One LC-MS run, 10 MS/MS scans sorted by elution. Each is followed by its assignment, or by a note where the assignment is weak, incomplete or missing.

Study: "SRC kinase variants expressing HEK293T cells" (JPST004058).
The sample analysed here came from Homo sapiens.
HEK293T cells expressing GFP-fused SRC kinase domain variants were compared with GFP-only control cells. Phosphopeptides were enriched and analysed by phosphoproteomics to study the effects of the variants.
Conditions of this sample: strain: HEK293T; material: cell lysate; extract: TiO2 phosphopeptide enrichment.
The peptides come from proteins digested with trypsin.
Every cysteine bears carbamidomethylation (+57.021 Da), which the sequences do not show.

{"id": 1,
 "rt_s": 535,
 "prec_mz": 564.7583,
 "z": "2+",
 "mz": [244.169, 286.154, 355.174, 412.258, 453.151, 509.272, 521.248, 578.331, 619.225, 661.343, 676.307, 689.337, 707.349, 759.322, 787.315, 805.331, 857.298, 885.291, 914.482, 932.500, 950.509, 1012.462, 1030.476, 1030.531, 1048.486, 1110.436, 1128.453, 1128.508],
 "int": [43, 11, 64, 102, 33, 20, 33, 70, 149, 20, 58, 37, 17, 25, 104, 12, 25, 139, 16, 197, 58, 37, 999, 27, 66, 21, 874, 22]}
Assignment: unassigned

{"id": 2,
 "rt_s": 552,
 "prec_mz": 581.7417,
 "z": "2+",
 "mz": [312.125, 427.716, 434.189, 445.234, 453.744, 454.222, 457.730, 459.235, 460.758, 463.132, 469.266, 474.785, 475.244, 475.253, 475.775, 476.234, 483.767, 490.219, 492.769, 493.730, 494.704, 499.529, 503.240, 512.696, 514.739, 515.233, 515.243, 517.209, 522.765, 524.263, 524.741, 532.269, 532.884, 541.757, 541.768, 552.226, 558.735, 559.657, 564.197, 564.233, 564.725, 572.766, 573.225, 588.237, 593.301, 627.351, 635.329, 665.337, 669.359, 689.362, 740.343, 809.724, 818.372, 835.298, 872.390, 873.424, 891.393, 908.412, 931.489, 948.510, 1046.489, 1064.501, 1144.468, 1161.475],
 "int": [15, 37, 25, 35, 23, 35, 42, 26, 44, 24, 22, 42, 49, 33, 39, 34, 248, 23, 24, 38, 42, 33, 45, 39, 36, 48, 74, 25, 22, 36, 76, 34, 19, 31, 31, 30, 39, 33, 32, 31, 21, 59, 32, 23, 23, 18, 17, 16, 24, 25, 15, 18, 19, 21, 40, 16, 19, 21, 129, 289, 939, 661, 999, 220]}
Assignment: no reliable match

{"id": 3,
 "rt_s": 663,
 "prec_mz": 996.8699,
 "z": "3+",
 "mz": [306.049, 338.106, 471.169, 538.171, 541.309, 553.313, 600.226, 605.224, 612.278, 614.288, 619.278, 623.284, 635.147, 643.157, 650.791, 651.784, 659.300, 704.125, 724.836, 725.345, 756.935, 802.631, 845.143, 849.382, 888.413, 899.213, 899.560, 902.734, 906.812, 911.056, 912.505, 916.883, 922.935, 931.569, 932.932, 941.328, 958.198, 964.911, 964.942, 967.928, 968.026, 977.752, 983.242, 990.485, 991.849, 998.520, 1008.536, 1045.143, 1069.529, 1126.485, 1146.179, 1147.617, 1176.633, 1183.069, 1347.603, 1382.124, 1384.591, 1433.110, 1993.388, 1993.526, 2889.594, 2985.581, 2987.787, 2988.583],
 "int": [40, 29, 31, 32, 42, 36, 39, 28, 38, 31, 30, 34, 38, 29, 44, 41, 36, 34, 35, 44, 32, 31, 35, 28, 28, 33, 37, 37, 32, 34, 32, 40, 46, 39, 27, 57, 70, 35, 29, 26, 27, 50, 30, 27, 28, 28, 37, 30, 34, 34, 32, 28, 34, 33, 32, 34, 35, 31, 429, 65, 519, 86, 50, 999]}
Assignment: unknown

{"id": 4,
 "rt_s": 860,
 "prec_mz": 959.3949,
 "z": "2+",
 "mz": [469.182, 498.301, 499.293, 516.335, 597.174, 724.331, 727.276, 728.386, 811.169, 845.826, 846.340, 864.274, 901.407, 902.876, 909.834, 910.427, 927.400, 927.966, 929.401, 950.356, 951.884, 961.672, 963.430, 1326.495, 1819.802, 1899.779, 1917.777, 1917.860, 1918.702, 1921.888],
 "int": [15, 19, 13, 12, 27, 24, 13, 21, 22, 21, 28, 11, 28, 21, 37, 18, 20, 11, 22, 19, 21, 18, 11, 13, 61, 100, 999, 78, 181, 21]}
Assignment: not identified

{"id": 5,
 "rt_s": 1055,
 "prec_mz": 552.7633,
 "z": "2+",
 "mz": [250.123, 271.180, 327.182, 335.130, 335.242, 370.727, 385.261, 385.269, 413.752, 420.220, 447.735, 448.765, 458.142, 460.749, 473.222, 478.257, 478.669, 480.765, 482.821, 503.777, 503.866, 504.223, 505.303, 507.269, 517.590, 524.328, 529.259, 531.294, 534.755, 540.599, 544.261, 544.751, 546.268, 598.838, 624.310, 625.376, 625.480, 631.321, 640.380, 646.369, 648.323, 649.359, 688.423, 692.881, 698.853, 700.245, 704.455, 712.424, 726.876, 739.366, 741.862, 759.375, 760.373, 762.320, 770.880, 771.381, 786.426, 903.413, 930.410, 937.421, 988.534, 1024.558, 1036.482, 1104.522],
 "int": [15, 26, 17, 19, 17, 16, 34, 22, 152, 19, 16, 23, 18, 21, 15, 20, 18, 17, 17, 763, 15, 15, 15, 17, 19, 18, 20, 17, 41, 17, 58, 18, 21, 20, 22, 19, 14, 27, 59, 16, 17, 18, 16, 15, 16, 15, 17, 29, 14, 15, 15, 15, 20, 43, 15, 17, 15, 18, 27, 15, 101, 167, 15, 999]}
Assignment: none found

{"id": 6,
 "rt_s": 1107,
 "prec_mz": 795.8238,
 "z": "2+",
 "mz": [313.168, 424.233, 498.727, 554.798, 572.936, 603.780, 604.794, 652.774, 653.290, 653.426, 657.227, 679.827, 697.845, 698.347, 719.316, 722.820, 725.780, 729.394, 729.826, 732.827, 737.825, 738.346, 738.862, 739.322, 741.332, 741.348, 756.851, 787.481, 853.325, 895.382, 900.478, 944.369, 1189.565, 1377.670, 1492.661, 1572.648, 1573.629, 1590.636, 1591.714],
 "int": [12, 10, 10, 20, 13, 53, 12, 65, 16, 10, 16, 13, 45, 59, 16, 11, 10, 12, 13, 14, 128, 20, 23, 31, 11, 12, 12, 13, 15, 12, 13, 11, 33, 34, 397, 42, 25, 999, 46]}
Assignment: unassigned

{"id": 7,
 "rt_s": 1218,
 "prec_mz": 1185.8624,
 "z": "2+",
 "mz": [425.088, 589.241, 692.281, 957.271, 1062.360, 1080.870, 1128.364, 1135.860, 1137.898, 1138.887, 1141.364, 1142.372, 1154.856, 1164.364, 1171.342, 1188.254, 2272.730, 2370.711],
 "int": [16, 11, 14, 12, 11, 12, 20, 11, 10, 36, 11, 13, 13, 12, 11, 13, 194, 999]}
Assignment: not identified

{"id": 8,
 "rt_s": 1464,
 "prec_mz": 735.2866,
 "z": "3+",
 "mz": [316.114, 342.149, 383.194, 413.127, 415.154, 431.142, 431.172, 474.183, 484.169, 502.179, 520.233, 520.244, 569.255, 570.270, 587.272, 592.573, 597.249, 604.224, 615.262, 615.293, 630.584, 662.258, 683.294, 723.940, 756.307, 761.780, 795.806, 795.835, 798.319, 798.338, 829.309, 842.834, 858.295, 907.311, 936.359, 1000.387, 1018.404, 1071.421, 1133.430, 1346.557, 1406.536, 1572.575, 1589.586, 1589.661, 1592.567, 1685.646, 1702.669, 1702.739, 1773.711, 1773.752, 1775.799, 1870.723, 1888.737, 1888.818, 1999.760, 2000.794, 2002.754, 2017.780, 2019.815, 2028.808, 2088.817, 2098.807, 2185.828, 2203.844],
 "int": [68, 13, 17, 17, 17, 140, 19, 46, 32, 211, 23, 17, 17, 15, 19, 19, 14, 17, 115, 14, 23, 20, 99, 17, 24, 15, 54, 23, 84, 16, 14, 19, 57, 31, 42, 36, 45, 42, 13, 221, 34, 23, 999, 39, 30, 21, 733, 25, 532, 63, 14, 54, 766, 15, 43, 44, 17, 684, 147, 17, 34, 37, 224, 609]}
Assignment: unknown

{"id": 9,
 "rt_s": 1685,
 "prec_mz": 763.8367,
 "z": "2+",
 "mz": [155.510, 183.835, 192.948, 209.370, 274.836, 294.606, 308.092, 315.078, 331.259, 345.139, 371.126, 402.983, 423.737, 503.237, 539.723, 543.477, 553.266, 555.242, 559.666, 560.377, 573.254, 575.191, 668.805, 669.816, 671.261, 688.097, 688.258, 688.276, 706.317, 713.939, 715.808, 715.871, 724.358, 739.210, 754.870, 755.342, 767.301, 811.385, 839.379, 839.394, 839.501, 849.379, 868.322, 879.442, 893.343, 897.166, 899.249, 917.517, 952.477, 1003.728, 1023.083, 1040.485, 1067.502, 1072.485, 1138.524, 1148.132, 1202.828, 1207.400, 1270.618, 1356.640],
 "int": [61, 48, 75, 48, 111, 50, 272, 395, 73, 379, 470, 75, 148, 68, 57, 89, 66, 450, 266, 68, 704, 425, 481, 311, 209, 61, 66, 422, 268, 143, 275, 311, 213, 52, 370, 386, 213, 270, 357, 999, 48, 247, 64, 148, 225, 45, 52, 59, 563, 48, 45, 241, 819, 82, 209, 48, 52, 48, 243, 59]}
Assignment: unassigned

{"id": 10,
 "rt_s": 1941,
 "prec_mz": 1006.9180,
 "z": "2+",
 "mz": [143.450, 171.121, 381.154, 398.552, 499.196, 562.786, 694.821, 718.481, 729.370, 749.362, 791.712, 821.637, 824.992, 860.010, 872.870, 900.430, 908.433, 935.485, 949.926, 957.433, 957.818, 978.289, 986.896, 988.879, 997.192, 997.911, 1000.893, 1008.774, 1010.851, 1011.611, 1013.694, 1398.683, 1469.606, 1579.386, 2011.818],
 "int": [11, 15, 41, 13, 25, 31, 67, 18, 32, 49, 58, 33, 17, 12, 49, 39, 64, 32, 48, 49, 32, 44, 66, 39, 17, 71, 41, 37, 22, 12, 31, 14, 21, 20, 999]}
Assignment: no reliable match